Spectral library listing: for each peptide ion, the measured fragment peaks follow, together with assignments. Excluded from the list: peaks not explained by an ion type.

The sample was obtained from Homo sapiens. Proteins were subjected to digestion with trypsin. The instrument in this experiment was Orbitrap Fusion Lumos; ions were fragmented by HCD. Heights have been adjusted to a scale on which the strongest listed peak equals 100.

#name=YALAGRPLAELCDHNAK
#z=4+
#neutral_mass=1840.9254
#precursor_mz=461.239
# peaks
110.072 8 = imm(H)
136.076 100 = imm(Y)
157.134 24 = AL-CO internal
185.128 9 = AL internal
201.123 5 = y2-NH3
207.113 62 = a2
235.108 32 = b2
332.193 7 = y3
344.148 5 = y6++
400.690 10 = y7++
469.252 9 = y4
475.242 9 = y13+++
498.921 24 = y14+++
536.616 76 = y15+++
560.295 21 = y16+++
687.287 22 = y6
712.359 19 = y13++
738.871 6 = y14-H2O++
739.371 7 = y14-NH3++
747.877 53 = y14++
800.371 10 = y7
Conf.: secure

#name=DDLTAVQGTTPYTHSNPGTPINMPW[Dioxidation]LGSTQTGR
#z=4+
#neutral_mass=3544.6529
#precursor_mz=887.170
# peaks
136.076 15 = imm(Y)
232.140 11 = y2
316.129 12 = PW[Dioxidation] internal
325.187 23 = PIN internal
333.188 6 = y3
427.182 8 = b4-H2O
445.192 10 = b4
456.227 6 = PINM internal
461.246 6 = y4
498.219 16 = b5-H2O
516.230 9 = b5
562.294 7 = y5
567.780 67 = y10++
597.287 6 = b6-H2O
615.298 18 = b6
633.300 15 = y11++
649.326 7 = y6
706.347 35 = y7
795.390 9 = y14++
819.431 13 = y8
969.945 7 = b19-H2O++
978.949 12 = b19++
984.463 7 = b10-H2O
1037.499 7 = y9
1134.552 100 = y10
1141.040 8 = b22++
1206.560 12 = b23++
1207.061 25 = b23++ isotope
1265.595 6 = y11
1379.637 10 = y12
1701.772 6 = b16
Conf.: probable